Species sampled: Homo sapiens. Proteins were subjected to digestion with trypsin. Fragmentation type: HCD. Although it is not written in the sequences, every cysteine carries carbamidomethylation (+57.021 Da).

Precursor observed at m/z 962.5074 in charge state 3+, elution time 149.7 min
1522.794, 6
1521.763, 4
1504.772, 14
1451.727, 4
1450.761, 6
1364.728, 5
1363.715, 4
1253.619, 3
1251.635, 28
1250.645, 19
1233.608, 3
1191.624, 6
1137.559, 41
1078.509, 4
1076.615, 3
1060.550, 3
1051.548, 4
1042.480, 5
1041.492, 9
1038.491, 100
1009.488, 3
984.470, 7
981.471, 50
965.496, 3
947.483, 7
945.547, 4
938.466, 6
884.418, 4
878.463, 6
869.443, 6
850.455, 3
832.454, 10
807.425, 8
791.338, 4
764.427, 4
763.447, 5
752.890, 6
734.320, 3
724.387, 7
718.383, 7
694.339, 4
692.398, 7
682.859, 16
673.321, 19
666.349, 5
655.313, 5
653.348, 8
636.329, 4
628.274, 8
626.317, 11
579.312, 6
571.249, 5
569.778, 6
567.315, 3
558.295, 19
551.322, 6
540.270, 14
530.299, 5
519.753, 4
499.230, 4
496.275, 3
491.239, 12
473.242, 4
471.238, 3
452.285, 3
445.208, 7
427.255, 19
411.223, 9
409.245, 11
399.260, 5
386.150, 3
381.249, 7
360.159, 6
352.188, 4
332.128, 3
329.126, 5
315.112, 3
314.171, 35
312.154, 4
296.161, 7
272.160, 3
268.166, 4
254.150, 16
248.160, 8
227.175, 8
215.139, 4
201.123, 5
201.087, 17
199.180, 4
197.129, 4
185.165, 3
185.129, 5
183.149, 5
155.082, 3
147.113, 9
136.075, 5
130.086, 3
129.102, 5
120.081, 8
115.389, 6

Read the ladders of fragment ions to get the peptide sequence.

Precursor (3+) at m/z 962.5074: neutral mass 2884.500 Da.

With water plus a proton (19.018) as the starting point, the y ladder from the C-terminus reads:
y1 147.113: +128.095 = K
y2 248.160: +101.047 = T
y3 411.223: +163.063 = Y
y4 540.270: +129.047 = E
y5 653.348: +113.078 = L/I
y6 724.387: +71.039 = A
y7 884.418: +160.031 = C(+57.02)
y8 981.471: +97.053 = P
y9 1038.491: +57.020 = G
y10 1137.559: +99.068 = V
y11 1250.645: +113.086 = L/I
y13 1450.761: +200.116 = a gap that fits L/I + S, or T + V (order open)
Interval from the last y ion to the full peptide (MH+): 1434.75 = a stretch that the mass alone does not identify

Starting from a proton (1.007), the b series reads from the N-terminus:
b2 201.087: +200.080 = a gap that fits A + E (order open)
b3 314.171: +113.084 = L/I
b4 427.255: +113.084 = L/I
b5 558.295: +131.040 = M
b6 673.321: +115.026 = D
b8 869.443: +196.122 = a gap that fits P + V (order open)
b9 984.470: +115.027 = D
b10 1041.492: +57.022 = G
b12 1251.635: +210.143 = a gap that fits L/I + P (order open)
b(n) 1522.794: +271.159 = a stretch that the mass alone does not identify

From b 1251.635, y 1450.761 and the neutral mass: 184.12 = a gap that fits A + L/I (order open)
From b 1522.794, y 1450.761 and the neutral mass: 87.04 = S
From b 1522.794, y 1250.645 and the neutral mass: 113.08 = L/I

These steps get as far as <gap 200.080>LLMD<gap 196.122>DG<gap 210.143><gap 184.12>SLLVGPCALEYTK, leaving the gaps open. Each L may be isoleucine.

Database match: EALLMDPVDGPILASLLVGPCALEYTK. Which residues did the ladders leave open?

EA weighs 200.080, for the gap of 200.080.
PV weighs 196.121, for the gap of 196.122.
PI weighs 210.137, for the gap of 210.143.
LA weighs 184.121, for the gap of 184.12.
The peptide's calculated mass is 2884.497 Da.

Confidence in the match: 99%
Peak identities:
1038.49 → y9
981.47 → y8
1137.56 → y10
314.17 → b3
1251.64 → b12
673.32 → b6
427.26 → b4
1250.65 → y11
558.30 → b5
201.09 → b2
254.15 → int. VGP
540.27 → y4
1504.77 → b15-H2O
491.24 → y8++
409.25 → b4-H2O
1041.49 → b10
411.22 → y3
147.11 → y1
653.35 → y5
227.18 → int. LL
248.16 → y2
296.16 → b3-H2O
724.39 → y6
381.25 → int. GPIL
984.47 → b9
1522.79 → b15
1450.76 → y13
360.16 → int. LMD
579.31 → int. PVDGPI
869.44 → b8
752.89 → y14-NH3++
655.31 → b6-H2O
399.26 → a4
201.12 → int. SL
129.10 → y1-H2O
136.08 → Imm-Y
185.13 → int. AL
329.13 → int. PCA
530.30 → a5
884.42 → y7
519.75 → y9++
312.15 → int. DPV
199.18 → int. LL-CO
268.17 → int. GPI
473.24 → int. LLMD
636.33 → y5-NH3
197.13 → int. PV
155.08 → int. GP
386.15 → int. GPCA
272.16 → int. LAS
734.32 → int. PCALEY
315.11 → int. GPC
130.09 → y1-NH3
1233.61 → b12-H2O